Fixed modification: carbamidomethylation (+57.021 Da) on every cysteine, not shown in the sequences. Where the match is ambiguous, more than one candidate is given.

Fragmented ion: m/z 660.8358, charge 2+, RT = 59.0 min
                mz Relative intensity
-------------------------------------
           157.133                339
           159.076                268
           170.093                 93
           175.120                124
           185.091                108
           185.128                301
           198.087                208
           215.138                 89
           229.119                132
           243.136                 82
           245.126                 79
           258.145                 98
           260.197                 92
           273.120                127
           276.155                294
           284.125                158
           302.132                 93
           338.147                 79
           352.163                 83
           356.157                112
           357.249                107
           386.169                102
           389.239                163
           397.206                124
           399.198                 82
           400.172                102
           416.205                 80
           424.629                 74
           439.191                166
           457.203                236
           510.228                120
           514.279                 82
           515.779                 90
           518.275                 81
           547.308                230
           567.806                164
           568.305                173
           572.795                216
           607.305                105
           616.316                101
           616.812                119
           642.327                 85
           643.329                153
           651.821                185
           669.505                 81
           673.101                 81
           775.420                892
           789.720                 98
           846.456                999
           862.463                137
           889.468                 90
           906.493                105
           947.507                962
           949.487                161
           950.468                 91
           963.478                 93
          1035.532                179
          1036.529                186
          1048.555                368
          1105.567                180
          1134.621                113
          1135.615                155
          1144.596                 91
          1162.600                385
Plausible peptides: {"ASGGTTALDSAIEK": "high"}
Bonds covered: 9 of 13 | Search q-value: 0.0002 | Source protein: Ferredoxin oxidoreductase gamma subunit (forG2, O67231) | Protein positions: 178-191 | Organism: Aquifex aeolicus | Measured neutral mass: 1319.657 Da | Peptide ends: one end was not made by the enzyme | Stretches of unproven order: A1-S2, L8-D9, S10-A11, E13-K14
Annotated peaks: y2 276.155 | y3 389.239 | y5 547.308 | y7 775.420 | y8 846.456 | y9 947.507 | y10 1048.555 | y11 1105.567 | y12 1162.600 | b2 159.076 | b4 273.120 | y2-H2O 258.145 | y10-H2O++ 515.779 | y12-H2O 1144.596 | y12-H2O++ 572.795 | y13-H2O++ 616.316 | y13-NH3++ 616.812 | b3-H2O 198.087 | b5-H2O 356.157 | b6-H2O 457.203 | a4 245.126 | int. AL-CO 157.133 | int. AL 185.128 | int. IE-CO 215.138 | int. LD 229.119 | int. IE 243.136

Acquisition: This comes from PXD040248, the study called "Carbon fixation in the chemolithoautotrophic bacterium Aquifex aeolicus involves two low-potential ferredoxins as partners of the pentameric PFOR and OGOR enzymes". The sample was taken from Aquifex aeolicus. Recorded for this sample: strain: VF5; material: cells; medium: SME mineral medium with thiosulfate under H2/CO2; time: late exponential phase; extract: total protein extract (5% SDS), S-Trap digestion. Enzyme used for proteolysis: trypsin. The fragmentation method was HCD, and the measurements were made on Q Exactive.